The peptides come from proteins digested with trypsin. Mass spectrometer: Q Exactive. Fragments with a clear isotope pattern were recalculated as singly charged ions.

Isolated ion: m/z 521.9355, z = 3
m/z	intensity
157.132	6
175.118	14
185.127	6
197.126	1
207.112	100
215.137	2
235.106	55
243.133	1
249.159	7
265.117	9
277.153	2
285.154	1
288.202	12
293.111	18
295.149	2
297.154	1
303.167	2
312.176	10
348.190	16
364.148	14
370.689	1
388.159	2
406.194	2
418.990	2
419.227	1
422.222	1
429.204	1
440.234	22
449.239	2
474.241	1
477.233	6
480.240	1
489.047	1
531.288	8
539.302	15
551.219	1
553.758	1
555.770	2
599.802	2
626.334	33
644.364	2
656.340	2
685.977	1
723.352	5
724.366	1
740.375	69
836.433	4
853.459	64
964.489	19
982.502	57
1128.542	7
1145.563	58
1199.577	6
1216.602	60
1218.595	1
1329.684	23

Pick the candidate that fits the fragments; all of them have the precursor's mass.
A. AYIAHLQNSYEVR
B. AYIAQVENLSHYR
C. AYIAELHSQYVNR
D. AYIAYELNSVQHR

AYIAYELNSVQHR, choice D. Matched b and y fragment ions: 7 for A, 7 for B, 7 for C and 15 for D.

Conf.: secure
What each peak is:
157.132	int. IA-CO
175.118	y1
185.127	int. IA
207.112	a2
215.137	int. EL-CO
235.106	b2
243.133	int. EL
249.159	int. YI-CO
265.117	int. YE-CO
277.153	int. YI
293.111	int. YE
295.149	y2-NH3
312.176	y2
348.190	b3
364.148	int. AYE
370.689	y6^2
406.194	int. YEL
419.227	b4
422.222	y3-H2O
429.204	int. NSVQ
440.234	y3
477.233	int. IAYE
539.302	y4
599.802	y10-H2O^2
626.334	y5
656.340	y11-H2O^2
723.352	y6-NH3
740.375	y6
836.433	y7-NH3
853.459	y7
964.489	y8-H2O
982.502	y8
1128.542	y9-NH3
1145.563	y9
1199.577	y10-NH3
1216.602	y10
1329.684	y11